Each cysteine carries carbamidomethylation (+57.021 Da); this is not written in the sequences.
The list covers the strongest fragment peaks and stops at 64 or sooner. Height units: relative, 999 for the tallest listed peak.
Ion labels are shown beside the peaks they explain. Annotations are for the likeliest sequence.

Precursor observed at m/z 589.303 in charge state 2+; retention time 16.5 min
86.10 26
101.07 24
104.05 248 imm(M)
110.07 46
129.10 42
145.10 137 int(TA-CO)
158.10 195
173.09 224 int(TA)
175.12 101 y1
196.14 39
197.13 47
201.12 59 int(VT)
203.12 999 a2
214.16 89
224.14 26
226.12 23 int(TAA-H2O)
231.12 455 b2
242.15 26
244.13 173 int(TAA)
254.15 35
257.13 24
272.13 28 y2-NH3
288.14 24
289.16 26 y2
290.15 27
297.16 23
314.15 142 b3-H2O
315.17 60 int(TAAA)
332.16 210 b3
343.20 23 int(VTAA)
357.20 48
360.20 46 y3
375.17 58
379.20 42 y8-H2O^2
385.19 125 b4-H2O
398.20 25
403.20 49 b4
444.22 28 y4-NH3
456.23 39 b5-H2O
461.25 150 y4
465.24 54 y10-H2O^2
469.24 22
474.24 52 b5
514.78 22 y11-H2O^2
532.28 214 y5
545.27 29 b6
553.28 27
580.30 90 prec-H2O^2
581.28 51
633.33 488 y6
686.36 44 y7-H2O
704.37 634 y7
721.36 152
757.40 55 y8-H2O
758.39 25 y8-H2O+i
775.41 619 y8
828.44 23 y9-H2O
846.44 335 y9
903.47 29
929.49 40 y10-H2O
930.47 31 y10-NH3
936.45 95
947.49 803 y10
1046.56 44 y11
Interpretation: MVTAAATATANR
Estimated probability: 99%
Monoisotopic mass: 1176.5921 Da
Explained intensity: 85%
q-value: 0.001
From protein: 3D-(3,5/4)-trihydroxycyclohexane-1,2-dione acylhydrolase (Decyclizing) (iolD, A0A6L9JGZ5)
Residues: 103-114
Observed mass: 1176.591 Da
Termini: one end was not made by the enzyme
Residues the ladder does not order: none

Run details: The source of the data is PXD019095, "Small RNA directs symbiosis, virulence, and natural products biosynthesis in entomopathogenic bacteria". Derived from Photorhabdus laumondii. Cleavage enzyme: trypsin. The mass spectrometer used for acquisition was Q Exactive.